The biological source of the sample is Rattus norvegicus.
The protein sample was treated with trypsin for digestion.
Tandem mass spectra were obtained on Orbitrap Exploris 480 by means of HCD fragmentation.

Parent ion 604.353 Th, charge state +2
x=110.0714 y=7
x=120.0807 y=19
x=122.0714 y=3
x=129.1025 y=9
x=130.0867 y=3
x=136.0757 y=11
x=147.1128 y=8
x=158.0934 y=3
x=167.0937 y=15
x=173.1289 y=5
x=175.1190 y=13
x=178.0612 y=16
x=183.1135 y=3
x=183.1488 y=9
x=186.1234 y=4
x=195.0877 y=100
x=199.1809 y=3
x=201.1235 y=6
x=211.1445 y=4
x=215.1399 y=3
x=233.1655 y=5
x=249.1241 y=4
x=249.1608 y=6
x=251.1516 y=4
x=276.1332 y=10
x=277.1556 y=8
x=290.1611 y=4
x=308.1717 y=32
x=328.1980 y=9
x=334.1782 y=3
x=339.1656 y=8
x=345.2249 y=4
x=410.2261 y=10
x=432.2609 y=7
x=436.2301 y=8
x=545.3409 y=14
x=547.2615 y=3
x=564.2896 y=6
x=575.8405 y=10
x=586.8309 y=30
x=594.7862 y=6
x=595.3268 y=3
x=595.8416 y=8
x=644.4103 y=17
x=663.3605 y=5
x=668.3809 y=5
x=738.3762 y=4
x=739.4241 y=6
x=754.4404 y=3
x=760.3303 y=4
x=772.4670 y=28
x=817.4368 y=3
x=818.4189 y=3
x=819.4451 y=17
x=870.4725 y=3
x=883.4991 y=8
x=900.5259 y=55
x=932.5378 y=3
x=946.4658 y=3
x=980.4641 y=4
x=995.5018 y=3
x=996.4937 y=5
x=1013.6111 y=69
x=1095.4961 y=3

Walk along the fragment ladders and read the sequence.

The precursor's neutral mass is 1206.691 Da, given m/z 604.353 and charge 2+.

The y series is read from the C-terminus and starts from water plus a proton (19.018):
y1 175.1190: +156.1012 = R
y3 345.2249: +170.1059 = perhaps A + V, or G + L/I (order unknown)
y4 432.2609: +87.0360 = S
y5 545.3409: +113.0800 = L/I
y6 644.4103: +99.0694 = V
y7 772.4670: +128.0567 = Q
y8 900.5259: +128.0589 = Q
y9 1013.6111: +113.0852 = L/I
Last y ion to MH+: 194.09 = perhaps G + H, or P + P (order unknown)

b series (read from the N-terminus; start 1.007, a proton):
b2 195.0877: +194.0804 = perhaps G + H (order unknown)
b3 308.1717: +113.0840 = L/I
b4 436.2301: +128.0584 = Q
b5 564.2896: +128.0595 = Q
b6 663.3605: +99.0709 = V

So far the sequence reads [gap 194.0804]LQQVLS[gap 170.1059]R, with masses in place of the unread parts. Any L could be I.

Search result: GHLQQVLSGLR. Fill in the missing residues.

- GH: calculated 194.080, observed 194.0804
- GL: calculated 170.106, observed 170.1059
Calculated mass 1206.683 Da; observed 1206.691 Da.

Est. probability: 0.99
What each peak is: 175.1190 -> y1; 345.2249 -> y3; 432.2609 -> y4; 545.3409 -> y5; 644.4103 -> y6; 772.4670 -> y7; 900.5259 -> y8; 1013.6111 -> y9; 575.8405 -> y10++; 195.0877 -> b2; 308.1717 -> b3; 436.2301 -> b4; 564.2896 -> b5; 663.3605 -> b6; 158.0934 -> y1-NH3; 328.1980 -> y3-NH3; 883.4991 -> y8-NH3; 290.1611 -> b3-H2O; 547.2615 -> b5-NH3; 167.0937 -> a2; 595.8416 -> p-NH3++; 173.1289 -> LS-CO internal; 183.1135 -> LS-H2O internal; 201.1235 -> LS internal; 251.1516 -> HL internal; 110.0714 -> Imm-H